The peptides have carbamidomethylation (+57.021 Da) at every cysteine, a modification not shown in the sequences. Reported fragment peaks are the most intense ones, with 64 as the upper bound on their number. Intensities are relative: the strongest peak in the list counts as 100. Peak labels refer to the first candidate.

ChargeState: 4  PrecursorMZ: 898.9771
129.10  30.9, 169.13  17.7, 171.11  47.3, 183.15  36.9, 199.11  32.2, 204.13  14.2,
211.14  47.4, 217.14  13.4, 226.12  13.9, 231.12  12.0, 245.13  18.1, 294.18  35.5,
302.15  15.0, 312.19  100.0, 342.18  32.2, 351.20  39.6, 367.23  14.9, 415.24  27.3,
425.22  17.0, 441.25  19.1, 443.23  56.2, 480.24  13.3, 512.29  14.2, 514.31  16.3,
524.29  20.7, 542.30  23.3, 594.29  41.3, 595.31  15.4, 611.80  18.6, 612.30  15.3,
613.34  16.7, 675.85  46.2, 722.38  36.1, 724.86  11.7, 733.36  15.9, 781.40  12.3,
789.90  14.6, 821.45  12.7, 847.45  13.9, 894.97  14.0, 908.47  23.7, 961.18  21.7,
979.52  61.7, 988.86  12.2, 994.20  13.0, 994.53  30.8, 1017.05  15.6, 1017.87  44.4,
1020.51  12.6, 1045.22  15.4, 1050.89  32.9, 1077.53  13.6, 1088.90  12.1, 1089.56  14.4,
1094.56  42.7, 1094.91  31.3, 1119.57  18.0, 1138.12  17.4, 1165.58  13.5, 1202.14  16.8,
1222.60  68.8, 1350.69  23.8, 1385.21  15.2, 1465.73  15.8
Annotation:
312.19 → b3
1222.60 → y12
979.52 → y9
443.23 → b4
211.14 → internal-PL
171.11 → a2
675.85 → y13^2+
1017.87 → y28^3+
594.29 → y5
351.20 → y3
183.15 → internal-PL-28
722.38 → y6
294.18 → b3-18
1050.89 → y29^3+
199.11 → b2
342.18 → internal-PLM
129.10 → y1-18
994.53 → y27^3+ 13C
415.24 → a4
1350.69 → y13
908.47 → y8
542.30 → b5
961.18 → y26^3+
524.29 → b5-18
441.25 → internal-PLMV
611.80 → y12^2+
245.13 → internal-LM
425.22 → b4-18
1202.14 → y22^2+
613.34 → b6
514.31 → a5
733.36 → y14^2+
1465.73 → y14
302.15 → internal-MVA
789.90 → y15^2+
204.13 → y2
512.29 → internal-PLMVA
847.45 → y23^3+
1077.53 → y10-17
1165.58 → y11
217.14 → internal-LM-28
480.24 → y4
994.20 → y27^3+
821.45 → y7
781.40 → b14^2+
231.12 → internal-MV
724.86 → b13^2+
Putative peptide: TPLMVAVLNNHEELVQLLLDKGADASVKNEFGK, probability 99%
PTMs: none | Theoretical neutral mass: 3591.8971 Da | Explained intensity: 81% | Cleavages seen: 23 of 32 | From protein: Fibronectin type 3 and ankyrin repeat domains protein 1 (FANK1, Q8TC84) | Organism: Homo sapiens | Measured neutral mass: 3591.879 Da

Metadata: Source organism: Homo sapiens. The sample was digested using trypsin. Peptides were fragmented with HCD.